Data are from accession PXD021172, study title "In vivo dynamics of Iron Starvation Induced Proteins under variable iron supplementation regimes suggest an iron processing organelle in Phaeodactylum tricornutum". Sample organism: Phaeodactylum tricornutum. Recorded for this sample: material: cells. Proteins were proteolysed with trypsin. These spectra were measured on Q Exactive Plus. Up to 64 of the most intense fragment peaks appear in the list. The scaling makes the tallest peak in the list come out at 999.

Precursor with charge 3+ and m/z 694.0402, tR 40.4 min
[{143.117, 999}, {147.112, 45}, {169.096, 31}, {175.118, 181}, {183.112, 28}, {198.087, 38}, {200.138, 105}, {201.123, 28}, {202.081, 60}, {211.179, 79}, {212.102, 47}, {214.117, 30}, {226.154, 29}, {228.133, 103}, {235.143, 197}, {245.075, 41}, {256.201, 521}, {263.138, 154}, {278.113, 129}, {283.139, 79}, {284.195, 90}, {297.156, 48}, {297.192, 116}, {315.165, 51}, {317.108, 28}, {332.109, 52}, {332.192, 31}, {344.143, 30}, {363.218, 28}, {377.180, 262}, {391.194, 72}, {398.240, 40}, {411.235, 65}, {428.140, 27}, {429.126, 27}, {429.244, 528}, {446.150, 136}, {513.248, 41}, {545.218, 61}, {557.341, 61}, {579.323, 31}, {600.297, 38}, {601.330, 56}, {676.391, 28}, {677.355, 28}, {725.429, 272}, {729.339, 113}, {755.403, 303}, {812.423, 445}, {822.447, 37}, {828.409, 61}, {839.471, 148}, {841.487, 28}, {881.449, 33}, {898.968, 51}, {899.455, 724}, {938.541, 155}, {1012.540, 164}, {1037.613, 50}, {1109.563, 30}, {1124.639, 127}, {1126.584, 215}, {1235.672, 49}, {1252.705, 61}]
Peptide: [Carbamidomethyl]-IINSDEVQSVVNPAKPGQK (confidence 0.70); alternatively other (confidence 0.30)
Neutral mass: 2079.099 Da
What each peak is: {"y1 +K": 147.112, "y3 +GQ": 332.192, "y4 +P": 429.244, "y5 +K": 557.341, "y7 +PA": 725.429, "y7++": 363.218, "y8 +N": 839.471, "y9 +V": 938.541, "y10 +V": 1037.613, "y11 +S": 1124.639, "y12 +Q": 1252.705, "y13++ +V": 676.391, "y17++": 898.968, "b2 +[Carbamidomethyl]-II": 284.195, "b3 +N": 398.240, "b5 +SD": 600.297, "b6 +E": 729.339, "b7 +V": 828.409, "y3-NH3": 315.165, "y4-H2O": 411.235, "y8-NH3": 822.447, "y12-NH3": 1235.672, "a1": 143.117, "a2": 256.201, "int(PA)": 169.096, "int(AK)": 200.138, "int(NS)": 202.081, "int(NP)": 212.102, "int(VN)": 214.117, "int(KP)": 226.154, "int(IN)": 228.133, "int(DE)": 245.075, "int(NPA)": 283.139, "int(PAK)": 297.192, "int(NSD)": 317.108, "int(SDE)": 332.109, "int(DEV)": 344.143, "int(NSDE)": 446.150, "int(PAKPGQ)": 579.323}